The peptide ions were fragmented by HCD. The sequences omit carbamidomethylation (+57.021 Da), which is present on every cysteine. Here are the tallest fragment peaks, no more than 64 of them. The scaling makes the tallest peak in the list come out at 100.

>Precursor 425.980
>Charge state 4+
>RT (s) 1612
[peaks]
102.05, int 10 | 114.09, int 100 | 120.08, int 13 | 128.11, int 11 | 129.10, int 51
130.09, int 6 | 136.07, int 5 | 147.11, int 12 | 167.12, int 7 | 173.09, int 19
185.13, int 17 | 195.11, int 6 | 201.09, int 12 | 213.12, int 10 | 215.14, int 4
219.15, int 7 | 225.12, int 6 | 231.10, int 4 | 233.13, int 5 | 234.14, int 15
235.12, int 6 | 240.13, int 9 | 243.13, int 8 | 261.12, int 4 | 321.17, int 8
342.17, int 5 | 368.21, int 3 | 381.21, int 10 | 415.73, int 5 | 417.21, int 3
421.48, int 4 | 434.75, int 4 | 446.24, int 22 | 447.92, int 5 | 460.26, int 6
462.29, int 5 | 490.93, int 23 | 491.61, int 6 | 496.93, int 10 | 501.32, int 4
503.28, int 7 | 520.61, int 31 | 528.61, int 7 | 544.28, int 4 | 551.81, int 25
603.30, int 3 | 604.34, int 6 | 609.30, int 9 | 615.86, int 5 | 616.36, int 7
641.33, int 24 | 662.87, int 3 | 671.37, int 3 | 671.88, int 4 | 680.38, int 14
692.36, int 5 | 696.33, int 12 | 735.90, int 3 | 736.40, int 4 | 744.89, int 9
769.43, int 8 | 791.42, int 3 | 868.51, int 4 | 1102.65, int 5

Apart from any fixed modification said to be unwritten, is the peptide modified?
Yes. Modification entry: acetylation on the N-terminus.

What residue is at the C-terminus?
Lysine, K.

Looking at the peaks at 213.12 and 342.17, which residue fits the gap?
The peaks are 129.05 apart, matching glutamate (E) with residue mass 129.04.

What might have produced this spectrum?
(ac)-VAEEKPHVKPYFSK
Estimated probability: 99%
Runners-up: none in contention

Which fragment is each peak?
102.05 [E immonium], 114.09 [a1], 120.08 [F immonium], 129.10 [y1-H2O], 130.09 [y1-NH3], 136.07 [Y immonium], 147.11 [y1], 173.09 [int. AE-CO], 185.13 [a2], 195.11 [b2-H2O], 201.09 [int. AE], 213.12 [b2], 233.13 [int. PY-CO], 234.14 [y2], 235.12 [int. PH], 261.12 [int. PY], 321.17 [y5^2+], 342.17 [b3], 368.21 [y9^3+], 381.21 [y3], 417.21 [b7^2+], 421.48 [precursor-H2O^4+], 434.75 [y7^2+], 462.29 [int. KPHV], 496.93 [y12^3+], 503.28 [y8^2+], 520.61 [y13^3+], 544.28 [y4], 551.81 [y9^2+], 615.86 [y10^2+], 616.36 [y10^2+ 13C], 641.33 [y5], 671.37 [y11-H2O^2+], 671.88 [y11-H2O^2+ 13C], 680.38 [y11^2+], 744.89 [y12^2+], 769.43 [y6]